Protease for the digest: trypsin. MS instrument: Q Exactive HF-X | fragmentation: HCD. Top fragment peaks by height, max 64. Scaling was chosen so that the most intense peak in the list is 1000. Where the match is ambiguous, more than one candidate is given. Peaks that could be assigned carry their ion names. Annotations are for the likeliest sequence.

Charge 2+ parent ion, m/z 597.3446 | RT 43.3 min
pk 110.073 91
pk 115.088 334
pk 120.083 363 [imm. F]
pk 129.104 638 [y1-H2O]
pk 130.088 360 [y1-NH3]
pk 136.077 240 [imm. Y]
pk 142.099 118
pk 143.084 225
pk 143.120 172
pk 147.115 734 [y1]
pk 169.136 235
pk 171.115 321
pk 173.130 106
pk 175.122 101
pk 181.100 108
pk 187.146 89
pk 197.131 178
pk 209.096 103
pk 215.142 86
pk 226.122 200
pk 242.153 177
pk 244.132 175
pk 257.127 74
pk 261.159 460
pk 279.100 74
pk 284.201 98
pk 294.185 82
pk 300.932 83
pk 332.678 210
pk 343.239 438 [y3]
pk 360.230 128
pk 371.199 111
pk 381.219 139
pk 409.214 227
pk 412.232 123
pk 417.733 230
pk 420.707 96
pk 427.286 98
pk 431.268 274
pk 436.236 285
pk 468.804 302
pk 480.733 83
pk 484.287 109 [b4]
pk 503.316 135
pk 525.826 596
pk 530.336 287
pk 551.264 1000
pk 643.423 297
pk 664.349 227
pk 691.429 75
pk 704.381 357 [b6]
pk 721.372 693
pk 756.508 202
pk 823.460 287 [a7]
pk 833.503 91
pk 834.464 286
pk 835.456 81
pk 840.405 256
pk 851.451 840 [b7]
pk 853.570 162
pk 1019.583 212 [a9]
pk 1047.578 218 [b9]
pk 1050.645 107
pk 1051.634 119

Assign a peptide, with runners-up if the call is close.
VRDLGYFPVK
Match probability: 99%

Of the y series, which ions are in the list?
y1 and y3.

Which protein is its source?
Nicotinamide phosphoribosyltransferase (KII88_01170, A0AB35FX74, Leuconostoc gelidum), residues 89 to 98 (other genes whose proteins hold it: 3).

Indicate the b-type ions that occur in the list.
b4, b6, b7 and b9.

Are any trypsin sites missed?
The count is 1, after R2.